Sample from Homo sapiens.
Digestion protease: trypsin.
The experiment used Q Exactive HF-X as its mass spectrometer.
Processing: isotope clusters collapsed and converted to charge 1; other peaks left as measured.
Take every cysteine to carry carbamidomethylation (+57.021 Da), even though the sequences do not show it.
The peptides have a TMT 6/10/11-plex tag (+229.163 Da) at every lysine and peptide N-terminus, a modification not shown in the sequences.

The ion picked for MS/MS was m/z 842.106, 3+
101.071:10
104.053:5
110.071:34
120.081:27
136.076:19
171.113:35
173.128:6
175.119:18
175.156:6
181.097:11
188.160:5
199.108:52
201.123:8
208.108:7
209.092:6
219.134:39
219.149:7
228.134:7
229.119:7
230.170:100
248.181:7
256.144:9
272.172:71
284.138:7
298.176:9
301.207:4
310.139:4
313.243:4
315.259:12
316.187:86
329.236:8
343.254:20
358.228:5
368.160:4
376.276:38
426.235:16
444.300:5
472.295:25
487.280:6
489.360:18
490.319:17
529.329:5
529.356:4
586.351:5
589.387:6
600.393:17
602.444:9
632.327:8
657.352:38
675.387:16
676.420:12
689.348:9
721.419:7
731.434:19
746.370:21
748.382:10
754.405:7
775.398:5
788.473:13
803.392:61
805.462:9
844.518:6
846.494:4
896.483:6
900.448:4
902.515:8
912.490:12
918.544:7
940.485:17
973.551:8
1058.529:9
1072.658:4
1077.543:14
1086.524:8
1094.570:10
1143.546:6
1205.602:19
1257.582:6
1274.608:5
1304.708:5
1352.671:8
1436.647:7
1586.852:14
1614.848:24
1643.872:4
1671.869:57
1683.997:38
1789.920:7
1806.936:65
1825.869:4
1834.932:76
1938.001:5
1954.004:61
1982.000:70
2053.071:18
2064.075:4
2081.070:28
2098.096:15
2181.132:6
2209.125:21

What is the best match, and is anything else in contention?
LECGGGPWGNKGYFVQPTV
ID confidence: 0.99
Lower-ranked matches: none in contention

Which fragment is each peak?
219.134,y2
316.187,y3
343.254,b1
472.295,b2
632.327,b3
689.348,b4
746.370,b5
803.392,b6
900.448,b7
1086.524,b8
1143.546,b9
1257.582,b10
1614.848,b11
1671.869,b12
1834.932,b13
1982.000,b14
2081.070,b15
2209.125,b16
201.123,y2-18
298.176,y3-18
426.235,y4-18
315.259,a1
444.300,a2
775.398,a6
1058.529,a8
1586.852,a11
1643.872,a12
1806.936,a13
1954.004,a14
2053.071,a15
2181.132,a16
368.160,int. GYF
529.329,int. GNK
586.351,int. GNKG
101.071,imm. Q
120.081,imm. F
136.076,imm. Y
230.170,whole tag

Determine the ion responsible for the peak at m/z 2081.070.
m/z 2081.070 is identified as b15, representing the first 15 residues (LECGGGPWGNKGYFV), charge 1+.